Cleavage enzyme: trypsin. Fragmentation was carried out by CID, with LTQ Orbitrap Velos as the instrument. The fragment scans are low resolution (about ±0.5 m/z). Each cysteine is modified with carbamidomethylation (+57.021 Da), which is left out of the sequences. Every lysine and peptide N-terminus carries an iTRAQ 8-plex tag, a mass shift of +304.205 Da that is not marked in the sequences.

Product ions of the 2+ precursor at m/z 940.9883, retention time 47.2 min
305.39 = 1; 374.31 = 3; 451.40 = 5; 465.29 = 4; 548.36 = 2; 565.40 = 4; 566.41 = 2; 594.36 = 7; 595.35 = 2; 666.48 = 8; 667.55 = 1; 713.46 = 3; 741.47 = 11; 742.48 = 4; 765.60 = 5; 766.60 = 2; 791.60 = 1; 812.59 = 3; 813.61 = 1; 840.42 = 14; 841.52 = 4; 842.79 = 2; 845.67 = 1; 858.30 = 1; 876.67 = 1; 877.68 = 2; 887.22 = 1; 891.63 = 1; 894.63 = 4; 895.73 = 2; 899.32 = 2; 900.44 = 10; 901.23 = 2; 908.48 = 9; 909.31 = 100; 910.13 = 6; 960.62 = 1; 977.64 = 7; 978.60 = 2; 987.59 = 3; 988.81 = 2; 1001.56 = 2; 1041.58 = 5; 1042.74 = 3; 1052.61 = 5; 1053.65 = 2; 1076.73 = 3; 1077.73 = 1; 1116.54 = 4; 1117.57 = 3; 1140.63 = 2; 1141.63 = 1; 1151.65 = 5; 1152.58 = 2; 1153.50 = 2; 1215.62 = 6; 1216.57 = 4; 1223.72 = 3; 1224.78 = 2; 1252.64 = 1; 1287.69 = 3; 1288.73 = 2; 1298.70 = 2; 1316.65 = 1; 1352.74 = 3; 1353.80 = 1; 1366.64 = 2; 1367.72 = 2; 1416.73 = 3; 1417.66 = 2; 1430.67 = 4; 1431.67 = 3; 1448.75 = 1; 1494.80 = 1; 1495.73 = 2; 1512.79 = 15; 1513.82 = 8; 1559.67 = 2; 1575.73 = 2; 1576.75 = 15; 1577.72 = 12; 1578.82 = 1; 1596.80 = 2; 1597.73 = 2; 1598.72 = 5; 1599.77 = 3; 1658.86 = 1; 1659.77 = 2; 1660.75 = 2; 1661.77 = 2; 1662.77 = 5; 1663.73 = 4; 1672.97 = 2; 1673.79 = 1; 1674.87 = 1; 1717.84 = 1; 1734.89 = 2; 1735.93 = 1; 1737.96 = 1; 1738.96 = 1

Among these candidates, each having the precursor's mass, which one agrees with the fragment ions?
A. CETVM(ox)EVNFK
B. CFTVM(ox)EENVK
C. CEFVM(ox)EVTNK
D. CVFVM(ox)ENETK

C, that is, CEFVM(ox)EVTNK. Matched b and y fragment ions: 6 for A, 6 for B, 18 for C and 4 for D.

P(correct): 0.99
Peak labels:
840.42: b4
741.47: b3
666.48: y3
594.36: b2
1215.62: b7
1041.58: y6
451.40: y1
765.60: y4
1116.54: b6
1430.67: b9
1216.57: b7 isotope
465.29: b1
565.40: y2
841.52: b4 isotope
894.63: y5
742.48: b3 isotope
1117.57: b6 isotope
713.46: a3
812.59: a4
1287.69: y8
1042.74: y6 isotope
1431.67: b9 isotope
987.59: b5
1416.73: y9
895.73: y5 isotope
1140.63: y7
1298.70: b8-H2O
1288.73: y8 isotope
766.60: y4 isotope
1417.66: y9 isotope
595.35: b2 isotope
667.55: y3 isotope
1141.63: y7 isotope